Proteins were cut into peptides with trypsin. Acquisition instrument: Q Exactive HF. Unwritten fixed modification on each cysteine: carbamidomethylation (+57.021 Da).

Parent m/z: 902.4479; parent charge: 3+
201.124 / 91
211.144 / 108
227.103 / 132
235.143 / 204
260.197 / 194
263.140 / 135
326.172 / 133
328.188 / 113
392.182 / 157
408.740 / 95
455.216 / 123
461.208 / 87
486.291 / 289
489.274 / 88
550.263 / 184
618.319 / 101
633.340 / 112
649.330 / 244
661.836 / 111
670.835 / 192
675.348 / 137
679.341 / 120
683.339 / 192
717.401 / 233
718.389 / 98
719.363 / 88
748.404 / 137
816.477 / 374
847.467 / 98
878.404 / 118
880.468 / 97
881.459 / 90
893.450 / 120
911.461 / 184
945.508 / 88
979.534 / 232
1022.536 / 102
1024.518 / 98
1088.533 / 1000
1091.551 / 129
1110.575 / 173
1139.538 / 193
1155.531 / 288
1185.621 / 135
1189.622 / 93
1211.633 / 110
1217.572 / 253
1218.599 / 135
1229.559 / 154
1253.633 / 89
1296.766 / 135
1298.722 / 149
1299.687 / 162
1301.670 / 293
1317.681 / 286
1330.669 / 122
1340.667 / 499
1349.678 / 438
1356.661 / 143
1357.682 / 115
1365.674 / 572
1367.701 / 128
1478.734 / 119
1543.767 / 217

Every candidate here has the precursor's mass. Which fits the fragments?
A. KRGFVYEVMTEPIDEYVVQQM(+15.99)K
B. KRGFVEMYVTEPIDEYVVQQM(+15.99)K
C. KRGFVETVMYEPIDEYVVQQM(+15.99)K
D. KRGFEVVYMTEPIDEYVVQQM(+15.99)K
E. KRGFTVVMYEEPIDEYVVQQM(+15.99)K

Selected: D, KRGFEVVYMTEPIDEYVVQQM(+15.99)K. Matching the b and y ions to the spectrum gives 14 for A, 13 for B, 12 for C, 16 for D and 11 for E.

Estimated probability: 0.99
Peak annotations:
mz,ion
550.26,y4
649.33,y5
748.40,y6
911.46,y7
1155.53,y9
1365.67,y11
683.34,y11++
717.40,b6
816.48,b7
408.74,b7++
979.53,b8
1110.58,b9
1211.63,b10
1340.67,b11
670.84,b11++
719.36,b12++
847.47,y7-CH4SO
1301.67,y11-CH4SO
661.84,b11-H2O++
326.17,PID internal
392.18,EYV internal
455.22,EPID internal
Probable co-eluting peptide: VVEFLEPIASGNSAESR/2 at m/z 902.96, with b3 328.19, y11 1088.53, y12 1217.57, b15 1543.77